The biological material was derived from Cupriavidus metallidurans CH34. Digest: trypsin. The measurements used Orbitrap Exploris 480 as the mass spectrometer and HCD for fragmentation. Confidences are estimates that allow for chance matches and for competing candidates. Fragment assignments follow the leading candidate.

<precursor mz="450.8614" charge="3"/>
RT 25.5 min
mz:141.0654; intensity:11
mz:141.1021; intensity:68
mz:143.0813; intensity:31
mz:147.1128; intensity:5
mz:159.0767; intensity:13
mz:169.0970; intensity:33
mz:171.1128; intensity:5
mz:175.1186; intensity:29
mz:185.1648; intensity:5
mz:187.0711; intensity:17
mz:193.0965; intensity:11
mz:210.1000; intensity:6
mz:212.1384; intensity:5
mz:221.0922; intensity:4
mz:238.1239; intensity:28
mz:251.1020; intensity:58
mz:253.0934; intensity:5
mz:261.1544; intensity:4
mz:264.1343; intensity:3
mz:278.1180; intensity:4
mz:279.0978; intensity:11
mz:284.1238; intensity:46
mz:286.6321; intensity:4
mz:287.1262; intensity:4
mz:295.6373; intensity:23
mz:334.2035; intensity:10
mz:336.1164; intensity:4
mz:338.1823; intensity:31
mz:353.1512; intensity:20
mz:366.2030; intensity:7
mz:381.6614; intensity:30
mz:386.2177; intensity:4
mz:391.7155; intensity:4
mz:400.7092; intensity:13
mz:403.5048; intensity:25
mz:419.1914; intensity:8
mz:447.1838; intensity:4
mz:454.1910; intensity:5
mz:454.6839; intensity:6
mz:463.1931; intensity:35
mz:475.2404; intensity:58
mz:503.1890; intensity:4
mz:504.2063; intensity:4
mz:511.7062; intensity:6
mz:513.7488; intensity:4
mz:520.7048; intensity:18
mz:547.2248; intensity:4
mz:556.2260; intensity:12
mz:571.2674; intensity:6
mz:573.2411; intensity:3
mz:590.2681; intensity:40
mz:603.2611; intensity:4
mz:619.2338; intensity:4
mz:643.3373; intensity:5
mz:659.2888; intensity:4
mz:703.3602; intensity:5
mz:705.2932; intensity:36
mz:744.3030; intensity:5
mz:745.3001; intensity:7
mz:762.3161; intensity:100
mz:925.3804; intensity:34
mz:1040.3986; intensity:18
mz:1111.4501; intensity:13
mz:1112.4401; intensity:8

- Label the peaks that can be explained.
  175.1186 y1 +R, 338.1823 y2 +Y, 475.2404 y3 +H, 238.1239 y3++, 590.2681 y4 +D, 295.6373 y4++, 705.2932 y5 +N[Deamidated], 353.1512 y5++, 762.3161 y6 +G, 381.6614 y6++, 925.3804 y7 +Y, 463.1931 y7++, 1040.3986 y8 +D, 520.7048 y8++, 1111.4501 y9 +A, 556.2260 y9++, 403.5048 y10+++ +P, 143.0813 b2 +AA, 573.2411 y4-NH3, 286.6321 y4-H2O++, 287.1262 y4-NH3++, 744.3030 y6-H2O, 454.1910 y7-H2O++, 454.6839 y7-NH3++, 511.7062 y8-H2O++, 547.2248 y9-H2O++, 212.1384 a3, 141.1021 int AP-CO, 159.0767 int AD-CO, 169.0970 int AP, 187.0711 int AD, 193.0965 int YG-CO, 221.0922 int YG, 251.1020 int DY-CO, 253.0934 int DH, 279.0978 int DY, 284.1238 int PAD, 336.1164 int DYG, 447.1838 int PADY, 504.2063 int PADYG, 619.2338 int PADYGN[Deamidated]

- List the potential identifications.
  * AAPADYGN[Deamidated]DHYR	0.99